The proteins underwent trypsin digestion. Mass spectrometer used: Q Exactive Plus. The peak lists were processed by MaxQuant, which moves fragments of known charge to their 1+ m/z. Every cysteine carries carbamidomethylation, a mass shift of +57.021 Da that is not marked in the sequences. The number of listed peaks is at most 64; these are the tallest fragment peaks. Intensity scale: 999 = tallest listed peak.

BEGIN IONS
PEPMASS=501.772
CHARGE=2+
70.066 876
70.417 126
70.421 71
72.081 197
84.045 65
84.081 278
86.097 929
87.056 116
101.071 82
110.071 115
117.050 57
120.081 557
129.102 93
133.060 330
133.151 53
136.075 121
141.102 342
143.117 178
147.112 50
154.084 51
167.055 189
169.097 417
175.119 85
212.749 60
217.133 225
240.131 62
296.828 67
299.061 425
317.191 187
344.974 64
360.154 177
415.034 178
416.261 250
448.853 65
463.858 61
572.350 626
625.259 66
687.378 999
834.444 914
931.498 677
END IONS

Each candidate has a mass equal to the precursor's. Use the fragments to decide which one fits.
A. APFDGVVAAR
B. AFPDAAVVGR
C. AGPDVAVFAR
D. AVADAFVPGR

A fits best.

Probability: 99%
Fragment assignments: 175.119 y1 | 317.191 y3 | 416.261 y4 | 572.350 y6 | 687.378 y7 | 834.444 y8 | 931.498 y9 | 169.097 b2 | 141.102 a2 | 360.154 int(PFD) | 70.066 imm. P | 72.081 imm. V | 120.081 imm. F